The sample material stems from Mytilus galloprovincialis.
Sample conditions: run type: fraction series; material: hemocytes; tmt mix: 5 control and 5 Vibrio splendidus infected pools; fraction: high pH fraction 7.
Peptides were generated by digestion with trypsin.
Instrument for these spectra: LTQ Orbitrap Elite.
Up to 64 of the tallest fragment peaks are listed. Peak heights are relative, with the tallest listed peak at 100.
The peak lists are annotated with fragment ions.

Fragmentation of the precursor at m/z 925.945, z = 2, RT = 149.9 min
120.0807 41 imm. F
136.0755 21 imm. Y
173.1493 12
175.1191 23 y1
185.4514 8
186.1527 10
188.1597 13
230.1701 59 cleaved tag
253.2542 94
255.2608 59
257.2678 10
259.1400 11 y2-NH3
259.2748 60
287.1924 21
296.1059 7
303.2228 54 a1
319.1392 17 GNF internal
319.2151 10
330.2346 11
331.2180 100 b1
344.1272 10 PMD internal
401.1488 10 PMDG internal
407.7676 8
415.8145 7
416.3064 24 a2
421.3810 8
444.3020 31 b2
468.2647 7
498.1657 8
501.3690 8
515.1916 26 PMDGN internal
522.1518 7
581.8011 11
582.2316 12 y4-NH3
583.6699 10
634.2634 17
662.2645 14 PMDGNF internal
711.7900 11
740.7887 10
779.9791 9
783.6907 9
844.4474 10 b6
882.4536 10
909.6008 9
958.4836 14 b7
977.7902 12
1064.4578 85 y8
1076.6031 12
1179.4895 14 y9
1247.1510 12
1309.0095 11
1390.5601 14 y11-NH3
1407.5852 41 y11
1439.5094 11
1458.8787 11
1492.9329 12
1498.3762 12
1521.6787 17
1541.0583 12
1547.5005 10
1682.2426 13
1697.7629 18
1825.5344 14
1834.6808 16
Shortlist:
#1 [TMT6plex]-TIPMDGNFFC[Carbamidomethyl]YTR (prob. 99%)
Calculated mass: 1849.8694 Da
Bonds covered: 7 of 12
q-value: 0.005
Precursor neutral mass: 1849.875 Da
Stretches of unproven order: P3-M4, F8-T12